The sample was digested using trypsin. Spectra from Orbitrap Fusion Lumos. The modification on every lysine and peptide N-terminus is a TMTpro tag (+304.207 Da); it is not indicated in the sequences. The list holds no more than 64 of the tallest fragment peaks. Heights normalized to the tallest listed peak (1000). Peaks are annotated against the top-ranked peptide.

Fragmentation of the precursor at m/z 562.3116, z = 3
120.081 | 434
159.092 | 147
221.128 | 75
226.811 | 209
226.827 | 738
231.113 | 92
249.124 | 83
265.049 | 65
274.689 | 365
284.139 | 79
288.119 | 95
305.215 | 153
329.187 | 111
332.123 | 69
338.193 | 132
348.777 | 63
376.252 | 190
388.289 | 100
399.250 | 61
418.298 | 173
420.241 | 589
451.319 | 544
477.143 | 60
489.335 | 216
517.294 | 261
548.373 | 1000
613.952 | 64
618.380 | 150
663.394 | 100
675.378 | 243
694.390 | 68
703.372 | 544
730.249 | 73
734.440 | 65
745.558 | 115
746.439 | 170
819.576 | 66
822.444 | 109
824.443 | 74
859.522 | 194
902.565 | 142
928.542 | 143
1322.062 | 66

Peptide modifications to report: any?
No, there is none to report.

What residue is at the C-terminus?
Lysine [K].

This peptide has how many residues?
The peptide has 9 residues.

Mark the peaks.
imm. F at 120.081, imm. W at 159.092, internal FT-28 at 221.128, internal FT-18 at 231.113, internal FT at 249.124, y2^2 at 274.689, internal PW at 284.139, internal TAD at 288.119, tag ion at 305.215, b1 at 420.241, y1 at 451.319, b2 at 517.294, y2 at 548.373, y3 at 663.394, a3 at 675.378, b3 at 703.372, y4 at 734.440

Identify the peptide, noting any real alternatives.
DPWFTADPK
Confidence in the match: very high, 99%

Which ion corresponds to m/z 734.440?
The ion y4 accounts for m/z 734.440: the last 4 residues (ADPK), charge 1+.

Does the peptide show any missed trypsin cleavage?
None.

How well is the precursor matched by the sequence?
Theoretical m/z 562.3112; mass error +0.7 ppm.